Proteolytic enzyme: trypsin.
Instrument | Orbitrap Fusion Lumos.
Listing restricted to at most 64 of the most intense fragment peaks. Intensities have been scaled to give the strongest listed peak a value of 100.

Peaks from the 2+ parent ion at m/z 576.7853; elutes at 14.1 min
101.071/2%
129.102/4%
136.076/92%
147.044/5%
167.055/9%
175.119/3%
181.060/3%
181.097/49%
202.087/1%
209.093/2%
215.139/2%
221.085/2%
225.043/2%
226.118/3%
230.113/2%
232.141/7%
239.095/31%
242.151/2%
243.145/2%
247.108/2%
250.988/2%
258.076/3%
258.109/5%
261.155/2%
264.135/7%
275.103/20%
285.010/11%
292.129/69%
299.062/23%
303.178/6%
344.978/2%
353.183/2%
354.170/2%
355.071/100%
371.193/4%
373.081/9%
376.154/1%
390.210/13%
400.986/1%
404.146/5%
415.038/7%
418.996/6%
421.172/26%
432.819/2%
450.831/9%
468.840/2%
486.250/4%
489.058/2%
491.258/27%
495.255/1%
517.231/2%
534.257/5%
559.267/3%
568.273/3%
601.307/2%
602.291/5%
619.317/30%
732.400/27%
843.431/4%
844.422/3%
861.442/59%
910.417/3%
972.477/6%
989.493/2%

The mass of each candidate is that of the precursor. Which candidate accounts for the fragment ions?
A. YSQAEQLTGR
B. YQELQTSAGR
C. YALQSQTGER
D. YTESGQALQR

The peptide is YQELQTSAGR (B). Tally of matched b and y ions: 4 for A, 13 for B, 3 for C and 4 for D.

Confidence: 99%
Explained peaks:
- immonium Y, 136.076
- b2, 292.129
- y8, 861.442
- y6, 619.317
- y5, 491.258
- y7, 732.400
- b3, 421.172
- b2-NH3, 275.103
- y4, 390.210
- y2, 232.141
- a2, 264.135
- y3, 303.178
- y9-NH3, 972.477
- internal-QE, 258.109
- b3-NH3, 404.146
- b4, 534.257
- y6-NH3, 602.291
- y9-H2O^2, 486.250
- y8-H2O, 843.431
- internal-QEL, 371.193
- y8-NH3, 844.422
- y1, 175.119
- p-NH3^2, 568.273
- y6-H2O, 601.307
- internal-QEL-H2O, 353.183
- immonium Q, 101.071
- internal-LQ, 242.151
- y9, 989.493
- b4-NH3, 517.231
- internal-QT, 230.113
- y9^2, 495.255